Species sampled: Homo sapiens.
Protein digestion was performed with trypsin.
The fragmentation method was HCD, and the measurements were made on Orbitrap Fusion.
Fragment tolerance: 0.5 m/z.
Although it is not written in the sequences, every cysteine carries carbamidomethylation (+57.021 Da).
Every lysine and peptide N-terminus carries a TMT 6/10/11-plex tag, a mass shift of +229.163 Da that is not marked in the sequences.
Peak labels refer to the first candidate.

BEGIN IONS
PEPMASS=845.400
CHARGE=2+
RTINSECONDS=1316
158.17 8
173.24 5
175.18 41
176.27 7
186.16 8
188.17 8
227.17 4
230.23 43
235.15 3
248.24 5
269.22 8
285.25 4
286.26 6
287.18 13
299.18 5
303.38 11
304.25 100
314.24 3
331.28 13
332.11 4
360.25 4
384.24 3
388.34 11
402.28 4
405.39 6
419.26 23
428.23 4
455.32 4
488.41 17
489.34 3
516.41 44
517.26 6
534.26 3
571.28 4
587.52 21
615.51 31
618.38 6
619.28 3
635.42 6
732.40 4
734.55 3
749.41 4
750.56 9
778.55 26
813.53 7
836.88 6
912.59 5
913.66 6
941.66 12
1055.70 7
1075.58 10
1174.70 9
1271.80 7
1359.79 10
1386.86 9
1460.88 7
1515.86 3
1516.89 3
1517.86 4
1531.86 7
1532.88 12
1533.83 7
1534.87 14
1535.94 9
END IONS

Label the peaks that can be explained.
{"y1": 175.18, "y2": 304.25, "y3": 419.26, "y4": 534.26, "y5": 635.42, "y6": 749.41, "y7": 912.59, "y8": 1075.58, "y9": 1174.70, "y11": 1359.79, "b1": 331.28, "b2": 388.34, "b3": 516.41, "b4": 615.51, "b5": 778.55, "b6": 941.66, "b7": 1055.70, "b9": 1271.80, "b10": 1386.86, "b11": 1515.86, "y1-NH3": 158.17, "y2-H2O": 286.26, "y2-NH3": 287.18, "y3-NH3": 402.28, "y5-NH3": 618.38, "y6-NH3": 732.40, "a1": 303.38, "a2": 360.25, "a3": 488.41, "a4": 587.52, "a5": 750.56, "a6": 913.66, "b11 iso1": 1516.89}

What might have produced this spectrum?
TGQVYYNTDDER
ID confidence: firm
Could also be: -